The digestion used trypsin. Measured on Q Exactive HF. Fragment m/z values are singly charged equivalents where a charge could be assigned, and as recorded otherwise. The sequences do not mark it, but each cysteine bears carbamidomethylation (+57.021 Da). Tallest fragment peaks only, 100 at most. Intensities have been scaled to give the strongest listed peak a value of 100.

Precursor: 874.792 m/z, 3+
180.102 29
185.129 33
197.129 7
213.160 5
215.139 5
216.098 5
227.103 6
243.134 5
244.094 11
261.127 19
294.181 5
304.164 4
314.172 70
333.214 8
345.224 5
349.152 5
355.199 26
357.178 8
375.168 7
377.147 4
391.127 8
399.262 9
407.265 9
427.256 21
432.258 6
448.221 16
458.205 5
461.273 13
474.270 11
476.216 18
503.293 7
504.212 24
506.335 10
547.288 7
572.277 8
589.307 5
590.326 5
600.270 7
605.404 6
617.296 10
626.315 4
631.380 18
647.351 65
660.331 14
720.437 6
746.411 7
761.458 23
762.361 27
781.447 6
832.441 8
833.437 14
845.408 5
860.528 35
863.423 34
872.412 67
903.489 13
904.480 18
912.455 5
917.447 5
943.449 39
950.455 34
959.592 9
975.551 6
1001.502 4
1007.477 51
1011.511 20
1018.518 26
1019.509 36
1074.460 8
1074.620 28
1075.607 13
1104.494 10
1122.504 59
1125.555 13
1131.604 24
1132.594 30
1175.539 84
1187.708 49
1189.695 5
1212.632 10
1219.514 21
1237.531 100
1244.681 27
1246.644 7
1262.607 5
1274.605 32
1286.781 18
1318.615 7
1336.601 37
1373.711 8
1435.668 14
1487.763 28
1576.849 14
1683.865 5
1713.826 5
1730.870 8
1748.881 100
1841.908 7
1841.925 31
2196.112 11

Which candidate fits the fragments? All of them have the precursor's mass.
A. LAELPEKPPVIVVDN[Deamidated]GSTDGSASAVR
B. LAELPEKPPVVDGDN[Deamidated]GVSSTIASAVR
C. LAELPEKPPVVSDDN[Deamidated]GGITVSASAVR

Option A. Count of matched b and y ions: 22 for A, 11 for B and 13 for C.

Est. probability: 99%
Peak assignments: 185.13 b(2)+; 197.13 internal PV; 213.16 internal VI; 215.14 internal EL-CO; 216.10 internal GSA; 227.10 internal PE; 243.13 internal EL; 294.18 internal PPV; 314.17 b(3)+; 345.22 y(3)+; 355.20 internal PEK; 399.26 a(4)+; 407.27 internal PPVI; 427.26 b(4)+; 432.26 y(4)+; 503.29 y(5)+; 506.34 internal PPVIV; 590.33 y(6)+; 605.40 internal PPVIVV; 647.35 y(7)+; 781.45 b(7)+; 845.41 y(9)-H2O+; 863.42 y(9)+; 912.46 y(19)-H2O++; 950.46 y(10)+; 975.55 b(9)+; 1007.48 y(11)+; 1074.62 b(10)+; 1104.49 y(12)-H2O+; 1122.50 y(12)+; 1187.71 b(11)+; 1219.51 y(13)-H2O+; 1237.53 y(13)+; 1286.78 b(12)+; 1336.60 y(14)+; 1435.67 y(15)+; 1841.93 y(19)+; 2196.11 y(22)+